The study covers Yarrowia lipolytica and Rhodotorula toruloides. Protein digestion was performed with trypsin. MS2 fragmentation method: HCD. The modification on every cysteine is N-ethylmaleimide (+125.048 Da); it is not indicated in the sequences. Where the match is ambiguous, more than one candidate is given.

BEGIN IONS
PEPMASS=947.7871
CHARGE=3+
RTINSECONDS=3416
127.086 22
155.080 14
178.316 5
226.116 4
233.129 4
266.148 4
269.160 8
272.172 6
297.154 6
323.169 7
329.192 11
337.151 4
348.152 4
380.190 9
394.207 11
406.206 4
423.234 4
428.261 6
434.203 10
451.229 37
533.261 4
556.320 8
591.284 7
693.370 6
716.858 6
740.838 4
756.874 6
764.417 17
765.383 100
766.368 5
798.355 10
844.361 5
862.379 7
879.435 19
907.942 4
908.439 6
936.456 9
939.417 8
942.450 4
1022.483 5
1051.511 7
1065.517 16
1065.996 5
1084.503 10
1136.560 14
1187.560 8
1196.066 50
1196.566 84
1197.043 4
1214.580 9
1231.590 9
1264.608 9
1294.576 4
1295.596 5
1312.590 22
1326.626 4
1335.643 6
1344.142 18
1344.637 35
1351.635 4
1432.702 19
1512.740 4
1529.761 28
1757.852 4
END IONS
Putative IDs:
1) GPPQAPYSTAGGPMPPAQAWDAHQVGPR - high
Chemical formula: C126H185N37O37S
Error: -2.0 ppm
Matched intensity: 87%
Order taken from the database: G1-P2, P6-Y7, T9-A10, P13-M14, P27-R28
What each peak is: 127.09 a(2); 155.08 b(2); 226.12 int PQ; 266.15 int PPA; 272.17 y(2); 297.15 int PQA; 323.17 int PPQ; 329.19 y(3); 348.15 int PYS; 380.19 b(4); 394.21 int PPQA; 423.23 a(5); 428.26 y(4); 434.20 b(5)-17; 451.23 b(5); 533.26 y(9)^2; 556.32 y(5); 693.37 y(6); 716.86 y(13)^2; 756.87 y(14)-17^2; 764.42 y(7); 765.38 y(14)^2; 879.44 y(8); 907.94 y(17)^2; 908.44 y(17)^2 M+1; 936.46 y(18)^2; 1022.48 y(20)^2; 1065.52 y(9); 1066.00 y(21)^2; 1084.50 b(12); 1136.56 y(10); 1187.56 y(23)-17^2; 1196.07 y(23)^2; 1196.57 y(23)^2 M+1; 1231.59 y(24)^2; 1264.61 y(11); 1294.58 b(14)-18; 1295.60 y(25)^2; 1312.59 b(14); 1335.64 y(12); 1344.14 y(26)^2; 1344.64 y(26)^2 M+1; 1432.70 y(13); 1512.74 y(14)-17; 1529.76 y(14); 1757.85 y(16)